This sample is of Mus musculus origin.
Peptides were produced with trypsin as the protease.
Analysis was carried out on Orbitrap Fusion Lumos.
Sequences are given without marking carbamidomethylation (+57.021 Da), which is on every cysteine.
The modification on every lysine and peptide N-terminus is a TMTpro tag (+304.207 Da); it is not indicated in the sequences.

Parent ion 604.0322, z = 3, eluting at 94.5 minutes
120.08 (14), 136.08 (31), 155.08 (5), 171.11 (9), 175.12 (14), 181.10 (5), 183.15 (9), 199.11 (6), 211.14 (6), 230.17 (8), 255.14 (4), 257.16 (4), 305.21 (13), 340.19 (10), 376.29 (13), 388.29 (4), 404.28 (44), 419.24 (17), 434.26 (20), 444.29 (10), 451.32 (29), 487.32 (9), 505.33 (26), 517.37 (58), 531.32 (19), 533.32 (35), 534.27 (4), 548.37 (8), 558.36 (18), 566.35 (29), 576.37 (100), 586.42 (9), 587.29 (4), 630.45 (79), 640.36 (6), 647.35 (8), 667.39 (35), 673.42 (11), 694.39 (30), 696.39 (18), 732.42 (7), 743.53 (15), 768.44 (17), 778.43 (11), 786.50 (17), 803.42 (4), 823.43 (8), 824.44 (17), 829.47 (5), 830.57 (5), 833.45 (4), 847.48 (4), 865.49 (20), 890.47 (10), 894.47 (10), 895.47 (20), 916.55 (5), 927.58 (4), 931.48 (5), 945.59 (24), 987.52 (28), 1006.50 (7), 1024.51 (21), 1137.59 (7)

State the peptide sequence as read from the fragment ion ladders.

The precursor at m/z 604.0322 with charge 3+ has a neutral mass of 1809.075 Da.

y series, C-terminal residue first, counted from water plus a proton (19.018):
y1 451.32: +432.30 = K(+304.21)
y2 566.35: +115.03 = D
y3 667.39: +101.04 = T
y4 768.44: +101.05 = T
y5 865.49: +97.05 = P
The gap from the last y ion to the whole peptide (MH+) is 944.59, which corresponds to a gap that this step does not resolve

b series, N-terminal end first, starting from the mass of a proton (1.007):
b1 404.28: +403.27 = V with the terminal +304.21
b2 517.37: +113.09 = L/I
b3 630.45: +113.08 = L/I
b4 743.53: +113.08 = L/I
b5 830.57: +87.04 = S
b6 945.59: +115.02 = D

Spectrum assigned to VLLISDPTTDK (calc. 1809.074 Da). The steps do not tell L from I, so the letters chosen there are not shown by the ladders.

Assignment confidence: 99%
Fragment annotation: y1 at 451.32; y2 at 566.35; y3 at 667.39; y4 at 768.44; y5 at 865.49; b1 at 404.28; b2 at 517.37; b3 at 630.45; b4 at 743.53; b5 at 830.57; b6 at 945.59; y5-H2O at 847.48; b6-H2O at 927.58; a1 at 376.29; intact tag at 305.21
Apparently also in the isolation window: VTAPLEAEYSGLVR (3+, m/z 603.67): y1 at 175.12; y4 at 444.29; b2 at 505.33; y5 at 531.32; b3 at 576.37; b4 at 673.42; y6 at 694.39; b5 at 786.50; y7 at 823.43; y8 at 894.47